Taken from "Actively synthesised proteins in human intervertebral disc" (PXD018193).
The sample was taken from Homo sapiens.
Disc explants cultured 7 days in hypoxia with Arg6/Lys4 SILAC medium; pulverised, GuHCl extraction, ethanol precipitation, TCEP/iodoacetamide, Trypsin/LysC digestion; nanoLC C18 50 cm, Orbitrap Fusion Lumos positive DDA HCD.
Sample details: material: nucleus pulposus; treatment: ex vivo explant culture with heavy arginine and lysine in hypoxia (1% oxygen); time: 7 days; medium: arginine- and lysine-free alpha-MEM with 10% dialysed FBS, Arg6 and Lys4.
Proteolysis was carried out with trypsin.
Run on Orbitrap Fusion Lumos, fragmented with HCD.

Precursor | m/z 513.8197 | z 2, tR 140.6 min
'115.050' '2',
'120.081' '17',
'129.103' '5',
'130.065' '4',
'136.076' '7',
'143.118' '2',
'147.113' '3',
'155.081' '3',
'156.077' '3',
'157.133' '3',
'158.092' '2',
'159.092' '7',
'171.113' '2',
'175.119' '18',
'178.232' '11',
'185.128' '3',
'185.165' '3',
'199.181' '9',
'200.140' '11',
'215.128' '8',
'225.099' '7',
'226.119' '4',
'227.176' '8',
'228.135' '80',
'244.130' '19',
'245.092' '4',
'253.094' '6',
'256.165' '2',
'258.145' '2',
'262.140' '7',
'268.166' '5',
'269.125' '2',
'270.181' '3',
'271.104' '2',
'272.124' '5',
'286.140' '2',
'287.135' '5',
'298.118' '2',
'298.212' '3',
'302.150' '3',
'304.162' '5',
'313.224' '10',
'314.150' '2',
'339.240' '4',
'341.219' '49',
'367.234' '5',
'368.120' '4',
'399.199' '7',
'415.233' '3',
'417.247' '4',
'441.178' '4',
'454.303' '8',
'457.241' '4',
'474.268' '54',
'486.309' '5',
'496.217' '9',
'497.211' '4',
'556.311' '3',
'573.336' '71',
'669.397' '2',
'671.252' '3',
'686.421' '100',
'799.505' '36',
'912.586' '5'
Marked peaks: 175.119 y1; 304.162 y2; 417.247 y3; 474.268 y4; 573.336 y5; 686.421 y6; 799.505 y7; 912.586 y8; 115.050 b1; 228.135 b2; 341.219 b3; 454.303 b4; 158.092 y1-NH3; 287.135 y2-NH3; 457.241 y4-NH3; 556.311 y5-NH3; 669.397 y6-NH3; 200.140 a2; 313.224 a3; 143.118 int. GL-CO; 171.113 int. GL; 199.181 int. LI-CO; 227.176 int. LI; 270.181 int. LVG
Candidate peptides:
  [Carbamyl]-ALILVGLER [90%]
Modified residues: carbamylation on the N-terminus | Error: +1.5 ppm | Matched intensity: 71% | Bonds covered: 8 of 8 | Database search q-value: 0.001 | Species: Homo sapiens | Residues the ladder does not order: none